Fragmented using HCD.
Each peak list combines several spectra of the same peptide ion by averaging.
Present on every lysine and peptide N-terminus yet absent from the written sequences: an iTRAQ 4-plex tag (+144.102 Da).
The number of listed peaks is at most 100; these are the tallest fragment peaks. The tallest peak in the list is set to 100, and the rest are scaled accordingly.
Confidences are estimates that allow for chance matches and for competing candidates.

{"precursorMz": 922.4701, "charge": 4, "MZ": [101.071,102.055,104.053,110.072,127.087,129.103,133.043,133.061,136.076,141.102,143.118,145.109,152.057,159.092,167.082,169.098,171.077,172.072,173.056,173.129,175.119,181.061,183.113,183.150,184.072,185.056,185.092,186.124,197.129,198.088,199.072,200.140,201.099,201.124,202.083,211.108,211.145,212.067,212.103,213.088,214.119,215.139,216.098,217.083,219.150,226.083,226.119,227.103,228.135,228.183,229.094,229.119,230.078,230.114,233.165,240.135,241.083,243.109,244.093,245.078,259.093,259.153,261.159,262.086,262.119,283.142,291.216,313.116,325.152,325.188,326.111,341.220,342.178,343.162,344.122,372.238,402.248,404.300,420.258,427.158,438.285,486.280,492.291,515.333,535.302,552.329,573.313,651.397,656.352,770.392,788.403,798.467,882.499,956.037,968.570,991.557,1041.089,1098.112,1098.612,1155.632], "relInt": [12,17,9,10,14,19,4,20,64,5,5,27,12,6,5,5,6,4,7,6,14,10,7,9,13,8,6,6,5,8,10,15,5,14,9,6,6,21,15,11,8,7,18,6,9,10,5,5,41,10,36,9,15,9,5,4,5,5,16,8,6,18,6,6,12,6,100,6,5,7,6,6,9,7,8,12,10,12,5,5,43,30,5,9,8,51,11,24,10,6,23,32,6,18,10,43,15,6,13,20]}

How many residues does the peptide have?
It contains 30 residues.

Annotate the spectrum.
- 291.216: y1 +K
- 438.285: y2 +F
- 552.329: y3 +N
- 651.397: y4 +V
- 798.467: y5 +F
- 968.570: y7 +GI
- 882.499: y14^2
- 956.037: y15^2 +F
- 991.557: y16^2 +A
- 1041.089: y17^2 +V
- 1098.112: y18^2 +N
- 259.153: b1 +N
- 372.238: b2 +L
- 486.280: b3 +N
- 573.313: b4 +S
- 788.403: b6 +TN
- 535.302: y3-NH3
- 656.352: b5-H2O
- 101.071: imm Q
- 102.055: imm E
- 104.053: imm M
- 145.109: cleaved tag
- 1098.612: y18^2+i

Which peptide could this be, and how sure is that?
* NLNSTNTNNNM[Oxidation]NNVAFLRPETAQGIFVNFK, probability 0.99

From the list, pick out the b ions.
b1, b2, b3, b4 and b6.

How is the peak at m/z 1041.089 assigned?
m/z 1041.089 corresponds to y17^2, i.e. the last 17 residues (VAFLRPETAQGIFVNFK), charge 2+.

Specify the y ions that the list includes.
y1, y2, y3, y4, y5, y7, y14, y15, y16, y17 and y18.